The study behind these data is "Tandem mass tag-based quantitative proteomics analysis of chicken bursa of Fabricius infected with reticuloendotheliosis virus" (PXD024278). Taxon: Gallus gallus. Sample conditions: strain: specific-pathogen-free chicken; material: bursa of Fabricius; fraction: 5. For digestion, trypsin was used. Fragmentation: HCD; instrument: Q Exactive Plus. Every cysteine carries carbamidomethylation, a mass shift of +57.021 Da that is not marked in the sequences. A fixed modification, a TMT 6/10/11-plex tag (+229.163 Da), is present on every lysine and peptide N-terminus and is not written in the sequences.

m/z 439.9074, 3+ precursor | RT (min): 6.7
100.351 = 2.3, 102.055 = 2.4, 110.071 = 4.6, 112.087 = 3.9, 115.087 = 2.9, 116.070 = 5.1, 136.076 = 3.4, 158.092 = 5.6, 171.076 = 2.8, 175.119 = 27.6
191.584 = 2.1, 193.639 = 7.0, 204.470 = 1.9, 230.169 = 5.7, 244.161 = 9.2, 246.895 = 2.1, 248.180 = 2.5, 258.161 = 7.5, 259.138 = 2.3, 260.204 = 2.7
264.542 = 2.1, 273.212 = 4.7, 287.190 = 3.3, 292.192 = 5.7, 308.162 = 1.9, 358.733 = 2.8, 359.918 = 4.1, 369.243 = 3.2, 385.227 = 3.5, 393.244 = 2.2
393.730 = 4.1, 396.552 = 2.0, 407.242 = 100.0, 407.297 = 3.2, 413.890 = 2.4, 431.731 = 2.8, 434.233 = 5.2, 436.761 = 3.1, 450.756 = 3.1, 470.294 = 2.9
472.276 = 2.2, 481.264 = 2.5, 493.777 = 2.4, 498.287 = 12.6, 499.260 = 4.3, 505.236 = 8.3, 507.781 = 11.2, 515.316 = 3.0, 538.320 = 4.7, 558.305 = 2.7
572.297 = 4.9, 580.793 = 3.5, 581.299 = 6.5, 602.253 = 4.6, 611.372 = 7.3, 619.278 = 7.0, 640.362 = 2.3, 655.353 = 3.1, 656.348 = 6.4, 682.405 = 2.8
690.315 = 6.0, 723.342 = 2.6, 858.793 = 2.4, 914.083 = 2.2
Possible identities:
1. REIANSNER [firm, 99%]
Mods: only the fixed ones
Formula: C50[13C]4H93N18[15N]O19
Calculated monoisotopic mass: 1316.7000 Da
Precursor error: +0.3 ppm
Bonds covered: 8 of 8
Protein's organism: Gallus gallus
Observed mass: 1316.700 Da
Ions assigned: 102.06 = E immonium | 112.09 = R-NH3 immonium | 158.09 = y1-NH3 | 175.12 = y1 | 193.64 = b1++ | 230.17 = tag ion | 258.16 = b2++ | 407.24 = b5++ | 434.23 = p-NH3+++ | 450.76 = b6++ | 498.29 = b2-NH3 | 499.26 = b7-NH3++ | 505.24 = y4 | 507.78 = b7++ | 515.32 = b2 | 572.30 = b8++ | 602.25 = y5-NH3 | 611.37 = b3-NH3 | 619.28 = y5 | 682.41 = b4-NH3 | 690.32 = y6